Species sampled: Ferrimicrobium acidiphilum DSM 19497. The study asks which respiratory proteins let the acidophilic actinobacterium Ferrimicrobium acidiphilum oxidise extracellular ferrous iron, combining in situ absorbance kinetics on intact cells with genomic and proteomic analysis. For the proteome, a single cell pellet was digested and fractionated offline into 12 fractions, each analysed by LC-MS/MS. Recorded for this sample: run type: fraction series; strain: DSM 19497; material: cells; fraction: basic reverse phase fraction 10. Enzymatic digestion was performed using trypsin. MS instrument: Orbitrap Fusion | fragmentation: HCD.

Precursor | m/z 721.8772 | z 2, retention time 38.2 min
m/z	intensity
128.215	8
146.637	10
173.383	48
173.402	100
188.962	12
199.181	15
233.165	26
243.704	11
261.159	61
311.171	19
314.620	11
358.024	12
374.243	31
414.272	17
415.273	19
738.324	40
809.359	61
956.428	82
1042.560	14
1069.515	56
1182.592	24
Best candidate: FLILFASQC[Carbamidomethyl]TSR 0.90
PTMs: carbamidomethylation on C9 | Chemical formula: C65H103N17O18S | Calculated monoisotopic mass: 1441.7388 Da | Intensity explained: 56% | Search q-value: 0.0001 | Protein match: D-amino acid dehydrogenase small subunit (dadA, A0A0D8FRL8) | Position in protein: 89-100 | Species: Ferrimicrobium acidiphilum | Observed mass: 1441.740 Da | Order not fixed by the main ion series: F1-L2, S7-R12
Fragment assignments: 233.17 (a2), 261.16 (b2), 374.24 (b3), 738.32 (y6), 809.36 (y7), 956.43 (y8), 1069.52 (y9), 1182.59 (y10)